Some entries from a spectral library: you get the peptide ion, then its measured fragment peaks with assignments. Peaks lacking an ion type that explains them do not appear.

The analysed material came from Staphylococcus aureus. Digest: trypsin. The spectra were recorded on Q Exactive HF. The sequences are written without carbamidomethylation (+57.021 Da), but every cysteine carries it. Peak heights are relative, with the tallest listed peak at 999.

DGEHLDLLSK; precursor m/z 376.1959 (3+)
84.045(42) = immonium E-18
84.081(476) = immonium K-17
86.097(999) = immonium L/I
88.040(398) = a1
101.108(47) = immonium K
102.055(49) = immonium E
110.072(474) = immonium H
129.102(531) = y1-18
130.086(300) = y1-17
145.061(68) = a2
147.113(394) = y1
173.129(31) = internal LS-28
201.124(97) = internal LS
216.134(165) = y2-18
217.118(37) = y2-17
223.155(35) = internal HL-28
229.118(61) = internal LD
234.145(572) = y2
249.098(82) = internal EH-18
251.150(82) = internal HL
267.109(46) = internal EH
306.120(39) = internal GEH-18
324.130(68) = internal GEH
342.202(34) = internal LDL
347.229(178) = y3
366.177(106) = internal HLD
413.246(31) = y7^2
421.146(47) = b4-18
439.156(34) = b4
460.313(51) = y4
479.260(35) = internal HLDL
534.231(30) = b5-18
552.241(103) = b5
575.340(37) = y5
649.258(56) = b6-18
667.269(55) = b6
688.424(36) = y6
Probability correct: 99%